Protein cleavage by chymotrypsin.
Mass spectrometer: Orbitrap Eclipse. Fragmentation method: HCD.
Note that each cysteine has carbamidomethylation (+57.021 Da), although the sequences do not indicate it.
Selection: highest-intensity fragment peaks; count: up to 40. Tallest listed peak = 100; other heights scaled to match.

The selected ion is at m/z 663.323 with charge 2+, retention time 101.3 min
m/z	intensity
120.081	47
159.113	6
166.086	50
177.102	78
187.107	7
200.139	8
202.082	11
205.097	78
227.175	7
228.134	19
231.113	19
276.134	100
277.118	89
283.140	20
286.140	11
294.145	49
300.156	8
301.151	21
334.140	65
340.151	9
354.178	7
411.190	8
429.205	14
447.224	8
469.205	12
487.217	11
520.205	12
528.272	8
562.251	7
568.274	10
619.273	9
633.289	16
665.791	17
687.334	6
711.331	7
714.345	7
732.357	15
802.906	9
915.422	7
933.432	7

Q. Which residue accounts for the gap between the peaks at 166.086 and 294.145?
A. Taking the difference yields 128.059, in agreement with glutamine (Q), residue mass 128.059.

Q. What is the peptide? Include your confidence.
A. GFEIDAVNSVQF
Chance of being right: 0.99

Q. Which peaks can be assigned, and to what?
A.
166.09,y(1)
294.15,y(2)
205.10,b(2)
334.14,b(3)
447.22,b(4)
562.25,b(5)
633.29,b(6)
732.36,b(7)
933.43,b(9)
276.13,y(2)-H2O
277.12,y(2)-NH3
714.35,b(7)-H2O
915.42,b(9)-H2O
177.10,a(2)
159.11,int. SV-CO
187.11,int. SV
200.14,int. VQ-CO
202.08,int. NS
228.13,int. VQ
283.14,int. VNS-H2O
286.14,int. DAV
300.16,int. IDA
301.15,int. VNS
120.08,imm(F)

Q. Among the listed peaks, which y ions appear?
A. y1 and y2.

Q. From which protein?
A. Pyridoxal kinase (PDXK, O00764), residues 32 to 43.

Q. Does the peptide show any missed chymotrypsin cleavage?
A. Number missed: 1, directly after F2.